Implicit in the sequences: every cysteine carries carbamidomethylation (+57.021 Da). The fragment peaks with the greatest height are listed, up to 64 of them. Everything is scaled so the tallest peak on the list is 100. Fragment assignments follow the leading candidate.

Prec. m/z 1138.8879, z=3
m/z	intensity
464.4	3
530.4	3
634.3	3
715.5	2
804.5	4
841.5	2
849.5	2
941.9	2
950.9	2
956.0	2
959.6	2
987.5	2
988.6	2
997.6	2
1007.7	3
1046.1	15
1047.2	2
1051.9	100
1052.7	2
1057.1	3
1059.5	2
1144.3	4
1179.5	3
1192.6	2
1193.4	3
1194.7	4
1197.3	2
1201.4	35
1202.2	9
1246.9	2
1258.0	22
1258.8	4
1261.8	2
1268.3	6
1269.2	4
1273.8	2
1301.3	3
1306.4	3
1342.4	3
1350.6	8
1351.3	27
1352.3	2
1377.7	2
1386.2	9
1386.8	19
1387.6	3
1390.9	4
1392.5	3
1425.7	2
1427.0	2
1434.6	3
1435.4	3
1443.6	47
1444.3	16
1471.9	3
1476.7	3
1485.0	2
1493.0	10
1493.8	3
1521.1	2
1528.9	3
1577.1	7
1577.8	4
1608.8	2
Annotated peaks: 464.4 = y4, 634.3 = y6, 804.5 = y8, 1194.7 = y11, 1471.9 = y13, 1608.8 = y14, 950.9 = y16²⁺, 1007.7 = y17²⁺, 1144.3 = y20²⁺, 1201.4 = y21²⁺, 1258.0 = y22²⁺, 1350.6 = y23²⁺, 1386.2 = y24²⁺, 1443.6 = y25²⁺, 1493.0 = y26²⁺, 1577.1 = y28²⁺, 1051.9 = y28³⁺, 530.4 = b5, 715.5 = b7, 1306.4 = b22²⁺
Best match: DFPAVNAWINGTDIEYHNYYNIGIAVSTEK - high
PTMs: none | Bond coverage: 16 of 29 | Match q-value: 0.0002 | Protein match: Dihydrolipoyllysine-residue succinyltransferase component of 2-oxoglutarate dehydrogenase complex (B9G79_05645, A0A1Z3N6M0) | Residues: 256-285 | Organism: Bdellovibrio bacteriovorus | Neutral mass: 3413.642 Da | Residues the ladder does not order: D1-F2, P3-A4, G11-D13, E15-Y16, N18-Y19, Y20-I22, G23-I24, A25-V26, S27-K30

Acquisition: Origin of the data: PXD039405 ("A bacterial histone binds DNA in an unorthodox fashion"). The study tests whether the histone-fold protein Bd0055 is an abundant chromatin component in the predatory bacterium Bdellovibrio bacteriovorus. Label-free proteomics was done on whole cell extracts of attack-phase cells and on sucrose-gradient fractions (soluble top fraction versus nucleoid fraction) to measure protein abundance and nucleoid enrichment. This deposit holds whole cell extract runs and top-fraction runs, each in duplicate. Digestion enzyme: trypsin. The method of fragmentation was CID. The fragment scans are low resolution (about ±0.5 m/z).